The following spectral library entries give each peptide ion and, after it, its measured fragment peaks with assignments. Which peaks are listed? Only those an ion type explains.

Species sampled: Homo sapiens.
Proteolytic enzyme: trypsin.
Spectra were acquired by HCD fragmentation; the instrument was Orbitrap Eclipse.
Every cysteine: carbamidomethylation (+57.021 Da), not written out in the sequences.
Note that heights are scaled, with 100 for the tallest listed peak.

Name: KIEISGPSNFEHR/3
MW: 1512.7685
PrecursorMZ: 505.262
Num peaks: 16
120.081 100 immonium F
175.119 23 y1
295.148 7 y2-NH3
312.177 27 y2
349.149 11 int. SNF
435.199 11 y7-NH3++
441.219 21 y3
443.714 11 y7++
472.227 12 y8++
588.283 16 y4
628.367 29 b6
702.338 15 y5
772.340 9 y6-NH3
789.373 25 y6
886.421 11 y7
1030.474 19 y9
Confidence: confident, 99%

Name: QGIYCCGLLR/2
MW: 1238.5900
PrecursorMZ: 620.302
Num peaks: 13
136.076 57 immonium Y
168.077 22 b2-H2O
175.119 17 y1
186.088 18 b2
299.172 22 b3
444.221 10 b4-H2O
458.307 13 y4
611.297 78 p-H2O++
618.340 39 y5
778.367 86 y6
941.429 100 y7
1054.517 18 y8
1111.520 10 y9
Confidence: confident, 99%

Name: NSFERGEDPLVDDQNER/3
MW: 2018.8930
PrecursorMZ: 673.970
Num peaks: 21
120.081 16 immonium F
174.088 8 a2
175.119 22 y1
202.082 10 b2
459.691 8 b8-NH3++
507.719 6 b9-H2O++
508.215 11 b9-NH3++
516.721 8 b9++
546.265 18 y4
661.288 34 y5
776.315 100 y6
820.362 11 b7
875.383 70 y7
909.921 13 y15++
917.380 13 b8-H2O
935.385 62 b8
953.435 8 y16++
988.470 9 y8
1032.437 12 b9
1085.530 17 y9
1145.524 28 b10
Confidence: confident, 99%

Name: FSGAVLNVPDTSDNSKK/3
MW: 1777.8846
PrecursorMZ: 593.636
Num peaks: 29
120.081 76 immonium F
129.103 14 y1-H2O
147.113 5 y1
207.113 16 a2
213.088 7 int. PD
216.098 5 int. SGA
228.134 24 int. LN
235.108 12 b2
274.119 5 b3-H2O
315.168 12 int. SGAV
327.201 6 int. VLN
363.165 9 b4
434.240 4 a5
462.233 6 b5
476.280 7 y4
487.229 6 y9-H2O++
496.237 28 y9++
575.319 7 b6
591.307 4 y5
678.344 7 y6
689.368 9 b7
779.391 14 y7
816.401 8 y16++
816.892 5 b16++
894.417 14 y8
974.448 6 y9-NH3
991.469 100 y9
1090.539 8 y10
1204.576 10 y11
Confidence: confident, 99%

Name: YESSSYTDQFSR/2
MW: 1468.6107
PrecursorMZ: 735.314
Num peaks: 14
136.076 76 immonium Y
175.119 15 y1
265.117 60 a2
293.114 42 b2
362.137 8 b3-H2O
409.220 7 y3
537.276 19 y4
652.302 8 y5
753.350 38 y6
916.418 35 y7
1003.438 34 y8
1090.480 31 y9
1177.511 100 y10
1306.552 20 y11
Confidence: confident, 99%

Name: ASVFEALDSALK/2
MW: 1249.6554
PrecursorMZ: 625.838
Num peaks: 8
120.081 66 immonium F
240.134 76 b3-H2O
418.264 19 y4
533.283 20 y5
646.380 38 y6
717.413 84 y7
846.451 86 y8
993.529 100 y9
Confidence: probable, 90%